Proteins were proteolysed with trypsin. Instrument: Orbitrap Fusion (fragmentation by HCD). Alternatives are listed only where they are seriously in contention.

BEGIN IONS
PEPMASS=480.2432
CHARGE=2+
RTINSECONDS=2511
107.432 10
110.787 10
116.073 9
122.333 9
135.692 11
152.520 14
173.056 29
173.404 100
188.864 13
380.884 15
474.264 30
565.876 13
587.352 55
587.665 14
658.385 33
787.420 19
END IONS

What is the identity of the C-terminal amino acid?
Arginine (R)

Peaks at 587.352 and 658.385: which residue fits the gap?
With a residue mass of 71.037, alanine (A) matches the gap of 71.033.

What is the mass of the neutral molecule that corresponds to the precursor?
958.472 Da. Working: subtract the proton mass 1.00728 from the m/z, then multiply by 2.

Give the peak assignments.
474.264 [y4]; 587.352 [y5]; 658.385 [y6]; 787.420 [y7]; 173.056 [b2]

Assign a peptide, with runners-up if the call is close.
GDEALEAVR, 99%

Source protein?
Putative transcriptional regulatory protein pdtaR (pdtaR, A0A0D8FS13), residues 36 to 44.

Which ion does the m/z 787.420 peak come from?
What appears at m/z 787.420 is y7, namely the last 7 residues (EALEAVR), charge 1+.

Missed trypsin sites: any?
Count: 0.

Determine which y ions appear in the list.
y4, y5, y6 and y7.